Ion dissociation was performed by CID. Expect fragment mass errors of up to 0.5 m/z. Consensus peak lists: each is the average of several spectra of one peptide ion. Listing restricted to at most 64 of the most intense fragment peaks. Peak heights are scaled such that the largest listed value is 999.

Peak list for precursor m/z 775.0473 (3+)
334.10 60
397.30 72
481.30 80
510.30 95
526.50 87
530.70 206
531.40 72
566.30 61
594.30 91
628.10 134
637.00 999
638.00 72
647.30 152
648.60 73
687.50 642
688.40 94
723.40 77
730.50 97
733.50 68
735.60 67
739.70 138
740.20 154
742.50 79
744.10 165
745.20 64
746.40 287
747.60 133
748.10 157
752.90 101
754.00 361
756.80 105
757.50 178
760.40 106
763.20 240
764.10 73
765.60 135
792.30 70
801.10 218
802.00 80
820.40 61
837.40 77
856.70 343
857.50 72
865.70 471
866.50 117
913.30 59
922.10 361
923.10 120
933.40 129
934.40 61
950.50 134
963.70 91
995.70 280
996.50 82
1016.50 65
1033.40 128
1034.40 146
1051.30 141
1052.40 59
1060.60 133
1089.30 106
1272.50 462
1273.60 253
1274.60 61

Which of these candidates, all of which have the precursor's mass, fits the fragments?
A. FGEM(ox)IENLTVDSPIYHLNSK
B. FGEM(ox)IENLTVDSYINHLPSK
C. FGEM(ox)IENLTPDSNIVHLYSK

It's C: FGEM(ox)IENLTPDSNIVHLYSK.

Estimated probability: 0.99
Fragment assignments: y3 = 397.30 | y4 = 510.30 | y5 = 647.30 | y6 = 746.40 | y9 = 1060.60 | y9++ = 530.70 | y11 = 1272.50 | y11++ = 637.00 | y12++ = 687.50 | y13++ = 744.10 | y14++ = 801.10 | y15++ = 865.70 | y16++ = 922.10 | y17++ = 995.70 | b3 = 334.10 | b4 = 481.30 | b5 = 594.30 | b6 = 723.40 | b7 = 837.40 | b8 = 950.50 | b19++ = 1089.30 | b7-NH3 = 820.40 | b8-NH3 = 933.40 | b9-H2O = 1033.40 | b9-NH3 = 1034.40 | y6 M+1 = 747.60 | b8-NH3 M+1 = 934.40 | y11 M+1 = 1273.60